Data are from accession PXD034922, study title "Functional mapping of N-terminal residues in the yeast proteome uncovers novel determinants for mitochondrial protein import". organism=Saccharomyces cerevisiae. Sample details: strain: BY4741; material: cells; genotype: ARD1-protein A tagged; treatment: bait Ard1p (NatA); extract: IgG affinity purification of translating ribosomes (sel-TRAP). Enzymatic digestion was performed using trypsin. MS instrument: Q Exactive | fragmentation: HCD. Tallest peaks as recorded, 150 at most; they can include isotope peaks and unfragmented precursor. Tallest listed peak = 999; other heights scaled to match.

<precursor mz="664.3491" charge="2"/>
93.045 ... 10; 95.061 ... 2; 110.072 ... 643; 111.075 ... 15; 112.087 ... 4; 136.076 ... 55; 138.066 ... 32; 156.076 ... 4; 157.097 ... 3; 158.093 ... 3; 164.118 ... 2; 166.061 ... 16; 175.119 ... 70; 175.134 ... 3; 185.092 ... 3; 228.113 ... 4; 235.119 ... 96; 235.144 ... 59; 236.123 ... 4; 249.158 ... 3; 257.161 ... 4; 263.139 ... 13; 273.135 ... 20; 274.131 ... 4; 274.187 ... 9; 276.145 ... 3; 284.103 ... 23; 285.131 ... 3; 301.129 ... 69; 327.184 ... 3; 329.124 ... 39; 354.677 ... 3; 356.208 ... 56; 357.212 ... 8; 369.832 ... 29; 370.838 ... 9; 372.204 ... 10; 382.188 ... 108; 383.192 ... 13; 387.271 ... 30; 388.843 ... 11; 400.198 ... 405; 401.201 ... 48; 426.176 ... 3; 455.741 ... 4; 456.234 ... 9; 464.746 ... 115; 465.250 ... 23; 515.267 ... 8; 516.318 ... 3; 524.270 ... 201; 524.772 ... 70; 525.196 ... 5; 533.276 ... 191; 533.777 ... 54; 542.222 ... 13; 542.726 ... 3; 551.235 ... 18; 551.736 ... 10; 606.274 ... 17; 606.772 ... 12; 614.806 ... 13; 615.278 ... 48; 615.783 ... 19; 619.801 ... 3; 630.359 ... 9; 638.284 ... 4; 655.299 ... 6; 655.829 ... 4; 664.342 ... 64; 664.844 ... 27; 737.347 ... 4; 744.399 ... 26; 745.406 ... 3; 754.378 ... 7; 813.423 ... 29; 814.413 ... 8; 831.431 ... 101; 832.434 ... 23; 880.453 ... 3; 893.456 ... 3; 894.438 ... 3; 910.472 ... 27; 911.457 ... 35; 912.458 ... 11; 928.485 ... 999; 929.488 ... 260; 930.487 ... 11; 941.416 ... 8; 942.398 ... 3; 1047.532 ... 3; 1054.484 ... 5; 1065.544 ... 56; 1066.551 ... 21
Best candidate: VYHPSNNELVR (strong, 90%)
Chemical formula: C58H90N18O18; Monoisotopic mass: 1326.6680 Da; Explained intensity: 90%; Bonds covered: 10 of 10; Species: Saccharomyces cerevisiae; Measured neutral mass: 1326.684 Da; Specificity: one end was not made by the enzyme
What each peak is:
imm(H)	110.072
imm(H) M+1	111.075
imm(R-NH3)	112.087
imm(Y)	136.076
internal PS-CO	157.097
y1-NH3	158.093
y1	175.119
internal PS	185.092
internal HP	235.119
a2	235.144
internal HP M+1	236.123
y2-NH3	257.161
b2	263.139
internal YH-CO	273.135
y2	274.187
internal YH	301.129
a3	372.204
b3-H2O	382.188
b3-H2O M+1	383.192
y3	387.271
b3	400.198
b3 M+1	401.201
y8-H2O 2+	455.741
y8-NH3 2+	456.234
y8 2+	464.746
y8 2+ M+1	465.250
y4	516.318
y9-H2O 2+	524.270
y9-H2O 2+ M+1	524.772
y9 2+	533.276
y9 2+ M+1	533.777
internal PSNNE	542.222
y10 2+	614.806
y5	630.359
precursor-NH3 2+	655.829
precursor 2+	664.342
precursor 2+ M+1	664.844
y6	744.399
y6 M+1	745.406
y7-H2O	813.423
y7-NH3	814.413
y7	831.431
y7 M+1	832.434
y8-H2O	910.472
y8-NH3	911.457
y8-NH3 M+1	912.458
y8	928.485
y8 M+1	929.488
y8 M+2	930.487
b8	941.416
y9-H2O	1047.532
y9	1065.544
y9 M+1	1066.551